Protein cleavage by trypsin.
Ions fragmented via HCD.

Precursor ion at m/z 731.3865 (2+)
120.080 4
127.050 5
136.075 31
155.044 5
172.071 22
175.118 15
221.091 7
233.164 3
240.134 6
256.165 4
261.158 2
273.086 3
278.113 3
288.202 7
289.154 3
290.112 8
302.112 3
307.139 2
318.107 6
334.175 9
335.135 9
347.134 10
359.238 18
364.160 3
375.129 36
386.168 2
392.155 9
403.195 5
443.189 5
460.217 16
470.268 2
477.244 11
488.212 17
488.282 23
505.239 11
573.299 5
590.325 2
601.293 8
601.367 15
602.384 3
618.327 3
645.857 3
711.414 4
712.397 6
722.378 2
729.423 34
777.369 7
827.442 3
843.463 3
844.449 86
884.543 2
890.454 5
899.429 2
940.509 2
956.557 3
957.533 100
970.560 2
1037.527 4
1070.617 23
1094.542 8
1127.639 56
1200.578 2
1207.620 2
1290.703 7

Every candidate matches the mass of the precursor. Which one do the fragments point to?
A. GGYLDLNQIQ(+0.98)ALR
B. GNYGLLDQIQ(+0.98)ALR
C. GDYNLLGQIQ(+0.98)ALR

GNYGLLDQIQ(+0.98)ALR, labeled B.

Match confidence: confident, 99%
Ion assignments: immonium Y = 136.075, b2-NH3 = 155.044, b2 = 172.071, y1 = 175.118, internal YG = 221.091, internal NY = 278.113, y2 = 288.202, a3 = 307.139, b3-NH3 = 318.107, internal YGL = 334.175, b3 = 335.135, y3 = 359.238, a4 = 364.160, b4-NH3 = 375.129, b4 = 392.155, y8-H2O++ = 470.268, a5 = 477.244, b5-NH3 = 488.212, y4 = 488.282, b5 = 505.239, a6 = 590.325, b6-NH3 = 601.293, y5 = 601.367, b6 = 618.327, y11++ = 645.857, y6-NH3 = 712.397, precursor-H2O++ = 722.378, y6 = 729.423, y7 = 844.449, y8-NH3 = 940.509, y8 = 957.533, y9 = 1070.617, y10 = 1127.639, y11 = 1290.703